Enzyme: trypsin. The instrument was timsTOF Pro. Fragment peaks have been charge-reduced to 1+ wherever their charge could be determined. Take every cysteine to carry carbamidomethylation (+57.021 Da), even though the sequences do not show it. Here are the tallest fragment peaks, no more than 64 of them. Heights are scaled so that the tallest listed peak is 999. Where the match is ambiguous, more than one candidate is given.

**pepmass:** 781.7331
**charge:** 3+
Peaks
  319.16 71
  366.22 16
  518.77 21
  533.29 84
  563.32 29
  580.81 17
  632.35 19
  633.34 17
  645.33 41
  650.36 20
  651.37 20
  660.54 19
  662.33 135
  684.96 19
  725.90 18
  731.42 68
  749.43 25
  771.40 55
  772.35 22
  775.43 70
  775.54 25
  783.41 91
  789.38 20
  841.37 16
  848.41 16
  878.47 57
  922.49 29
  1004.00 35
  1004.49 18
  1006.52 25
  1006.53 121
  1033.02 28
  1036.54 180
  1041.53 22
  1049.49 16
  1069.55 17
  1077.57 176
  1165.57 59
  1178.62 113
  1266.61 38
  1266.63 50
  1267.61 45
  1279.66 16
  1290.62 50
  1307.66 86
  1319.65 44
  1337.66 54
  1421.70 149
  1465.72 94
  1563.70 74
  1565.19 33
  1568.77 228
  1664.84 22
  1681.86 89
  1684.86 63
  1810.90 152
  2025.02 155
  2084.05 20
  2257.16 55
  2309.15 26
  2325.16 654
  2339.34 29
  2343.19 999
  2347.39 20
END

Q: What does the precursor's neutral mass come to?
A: 2342.177 Da, from (m/z − 1.00728) × 3.

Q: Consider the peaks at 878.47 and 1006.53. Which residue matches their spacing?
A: That is a gap of 128.06, so it matches glutamine (Q) (residue mass 128.06).

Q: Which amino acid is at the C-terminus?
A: That is lysine (K).

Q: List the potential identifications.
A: AHVLAASVEQATENFLEK(hib)GDK - 90%

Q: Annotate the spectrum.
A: 319.16: y3; 366.22: b8-H2O++; 518.77: y8++; 533.29: y4; 563.32: b6; 580.81: b12-H2O++; 632.35: b7-H2O; 645.33: b13-H2O++; 650.36: b7; 662.33: y5; 731.42: b8-H2O; 749.43: b8; 775.43: y6; 789.38: y13-NH3++; 878.47: b9; 922.49: y7; 1004.00: b18-H2O++; 1006.53: b10; 1033.02: b19-NH3++; 1036.54: y8; 1041.53: b19++; 1077.57: b11; 1165.57: y9; 1178.62: b12; 1266.63: y10; 1279.66: a13; 1290.62: b13-NH3; 1307.66: b13; 1319.65: y11-H2O; 1337.66: y11; 1421.70: b14; 1465.72: y12; 1568.77: b15; 1664.84: b16-NH3; 1681.86: b16; 1810.90: b17; 2025.02: b18; 2343.19: precursor

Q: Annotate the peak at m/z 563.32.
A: That peak, m/z 563.32, is b6: the first 6 residues (AHVLAA), charge 1+.

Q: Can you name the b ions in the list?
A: b6, b7, b8, b9, b10, b11, b12, b13, b14, b15, b16, b17, b18 and b19.